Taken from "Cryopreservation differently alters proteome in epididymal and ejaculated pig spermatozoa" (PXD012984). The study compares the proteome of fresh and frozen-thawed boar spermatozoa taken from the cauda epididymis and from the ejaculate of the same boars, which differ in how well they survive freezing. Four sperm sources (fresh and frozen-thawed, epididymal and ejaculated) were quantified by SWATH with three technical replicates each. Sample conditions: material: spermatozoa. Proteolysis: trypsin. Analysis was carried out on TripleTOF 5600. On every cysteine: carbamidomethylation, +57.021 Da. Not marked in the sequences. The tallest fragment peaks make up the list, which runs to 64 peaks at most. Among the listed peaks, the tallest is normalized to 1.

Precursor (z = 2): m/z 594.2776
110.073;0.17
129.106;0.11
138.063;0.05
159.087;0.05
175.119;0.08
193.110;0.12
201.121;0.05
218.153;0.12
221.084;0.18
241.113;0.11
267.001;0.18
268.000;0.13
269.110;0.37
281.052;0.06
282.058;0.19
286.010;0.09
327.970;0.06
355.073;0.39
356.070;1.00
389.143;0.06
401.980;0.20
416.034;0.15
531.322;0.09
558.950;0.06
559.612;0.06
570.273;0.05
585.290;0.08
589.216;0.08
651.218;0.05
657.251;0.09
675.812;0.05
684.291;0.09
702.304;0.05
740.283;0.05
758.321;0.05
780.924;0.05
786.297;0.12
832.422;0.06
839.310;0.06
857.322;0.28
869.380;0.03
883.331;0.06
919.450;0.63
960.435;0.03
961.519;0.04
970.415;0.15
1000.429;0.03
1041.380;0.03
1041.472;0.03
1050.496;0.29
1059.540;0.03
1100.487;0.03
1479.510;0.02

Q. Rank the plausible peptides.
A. HMSWDEALAK [0.99]

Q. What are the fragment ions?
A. 919.450 [y8], 269.110 [b2], 1050.496 [y9], 857.322 [b7], 110.073 [immonium H], 970.415 [b8], 786.297 [b6], 218.153 [y2], 241.113 [a2], 657.251 [b5], 531.322 [y5], 832.422 [y7], 839.310 [b7-H2O], 201.121 [y2-NH3], 1041.472 [b9]

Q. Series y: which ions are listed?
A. y2, y5, y7, y8 and y9.

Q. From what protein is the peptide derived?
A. SCP domain-containing protein (A0A8D1TJR6), residues 58 to 67 (not unique: other genes encoding it, 9).